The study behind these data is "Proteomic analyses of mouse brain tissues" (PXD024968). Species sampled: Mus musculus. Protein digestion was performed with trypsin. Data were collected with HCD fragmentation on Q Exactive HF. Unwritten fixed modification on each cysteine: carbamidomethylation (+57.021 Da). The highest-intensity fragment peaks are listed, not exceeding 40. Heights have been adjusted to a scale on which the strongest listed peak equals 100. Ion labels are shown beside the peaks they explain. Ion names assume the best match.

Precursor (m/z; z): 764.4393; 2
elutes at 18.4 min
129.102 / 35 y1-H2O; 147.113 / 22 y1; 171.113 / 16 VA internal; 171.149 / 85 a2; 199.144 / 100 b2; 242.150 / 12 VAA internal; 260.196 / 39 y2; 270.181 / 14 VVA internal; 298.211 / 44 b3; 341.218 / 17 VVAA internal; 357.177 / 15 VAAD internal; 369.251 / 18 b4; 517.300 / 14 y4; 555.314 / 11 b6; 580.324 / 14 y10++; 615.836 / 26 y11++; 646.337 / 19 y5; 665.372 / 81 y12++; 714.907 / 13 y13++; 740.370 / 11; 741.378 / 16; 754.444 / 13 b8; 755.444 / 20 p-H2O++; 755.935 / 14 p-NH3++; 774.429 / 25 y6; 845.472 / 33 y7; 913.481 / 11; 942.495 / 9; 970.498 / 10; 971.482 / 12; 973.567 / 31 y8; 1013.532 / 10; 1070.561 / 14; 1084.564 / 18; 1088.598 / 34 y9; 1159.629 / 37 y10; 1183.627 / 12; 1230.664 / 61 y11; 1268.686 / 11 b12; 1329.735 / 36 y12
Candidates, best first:
1) VVVAADKAKEQELK: secure, 99%
Modified residues: none | Chemical formula: C67H118N18O22 | Precursor error: -1.8 ppm | Cleavages seen: 12 of 13 | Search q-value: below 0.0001 | Taxon: Mus musculus